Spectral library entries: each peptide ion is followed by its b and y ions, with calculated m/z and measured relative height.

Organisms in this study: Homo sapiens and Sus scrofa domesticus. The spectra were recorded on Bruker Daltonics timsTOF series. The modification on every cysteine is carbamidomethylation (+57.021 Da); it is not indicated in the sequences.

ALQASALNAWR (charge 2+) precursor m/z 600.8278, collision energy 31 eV
313.187 290 b3
384.224 345 b4
432.235 850 y3
546.278 924 y4
659.362 644 y5
730.399 486 y6
817.432 999 y7
888.469 719 y8
1016.527 280 y9

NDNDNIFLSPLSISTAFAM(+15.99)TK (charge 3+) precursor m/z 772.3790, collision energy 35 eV
230.077 916 b2
248.160 388 y2
344.120 999 b3
466.233 752 y4
573.190 458 b5
613.301 976 y5
641.839 517 y12²⁺
684.339 576 y6
685.355 294 y13²⁺
686.274 235 b6
785.386 388 y7
815.431 647 y15²⁺
833.342 587 b7
872.418 658 y8
946.427 270 b8
985.502 916 y9
1033.458 482 b9
1072.534 305 y10
1185.618 317 y11

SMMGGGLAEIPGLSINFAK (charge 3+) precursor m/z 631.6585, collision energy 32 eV
365.218 605 y3
473.771 999 y9²⁺
479.261 247 y4
530.313 576 y10²⁺
592.345 376 y5
634.269 347 b7
679.377 53 y6
705.306 464 b8
792.461 188 y7
834.348 464 b9
849.483 435 y8
946.536 494 y9
947.432 359 b10

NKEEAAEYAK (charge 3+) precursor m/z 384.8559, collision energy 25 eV
218.150 240 y2
243.145 474 b2
372.188 389 b3
381.213 999 y3
468.209 324 b8²⁺
501.230 350 b4
510.256 285 y4
572.267 376 b5
581.293 402 y5
652.330 246 y6
781.373 487 y7
910.415 195 y8

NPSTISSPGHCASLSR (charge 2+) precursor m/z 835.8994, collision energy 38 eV
299.135 999 b3
462.267 603 y4
513.267 749 b5
533.304 791 y5
600.299 437 b6
687.331 395 b7
693.335 406 y6
830.394 270 y7
984.468 375 y9
1071.500 593 y10
1158.532 572 y11

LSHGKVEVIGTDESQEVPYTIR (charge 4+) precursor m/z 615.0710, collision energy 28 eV
325.187 475 y5²⁺
338.182 399 b3
389.251 388 y3
503.272 508 y8²⁺
510.795 486 b10²⁺
552.314 333 y4
561.319 344 b11²⁺
618.833 317 b12²⁺
622.367 186 b6
649.367 999 y5
683.354 464 b13²⁺
726.870 491 b14²⁺
748.435 300 y6
751.410 251 b7
850.478 262 b8
855.421 508 b16²⁺
877.478 273 y7
963.562 186 b9
1236.658 377 b12
1365.701 322 b13

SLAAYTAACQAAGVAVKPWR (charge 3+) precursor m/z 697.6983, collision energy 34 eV
201.123 579 b2
272.160 500 b3
343.198 570 b4
458.251 719 y3
586.346 657 y4
607.309 359 b6
671.856 771 y12²⁺
685.414 570 y5
707.375 605 y13²⁺
742.893 683 y14²⁺
756.452 535 y6
793.417 999 y15²⁺
855.520 158 y7
874.949 500 y16²⁺
910.467 806 y17²⁺
912.541 324 y8
945.986 464 y18²⁺
983.578 359 y9
1054.616 324 y10

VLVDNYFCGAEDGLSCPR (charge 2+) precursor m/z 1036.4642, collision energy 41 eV
272.172 999 y2
427.255 741 b4
432.202 516 y3
519.234 881 y4
541.298 569 b5
632.318 311 y5
689.340 601 y6
704.361 494 b6
804.367 935 y7
933.409 548 y8
1004.447 419 y9
1011.460 247 b8
1061.468 784 y10
1221.499 97 y11
1368.567 655 y12
1640.726 247 b15
1645.673 559 y14

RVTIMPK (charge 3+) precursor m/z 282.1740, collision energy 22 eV
244.166 451 y2
256.177 314 b2
357.224 999 b3
375.206 507 y3
470.309 622 b4
488.290 184 y4
601.349 103 b5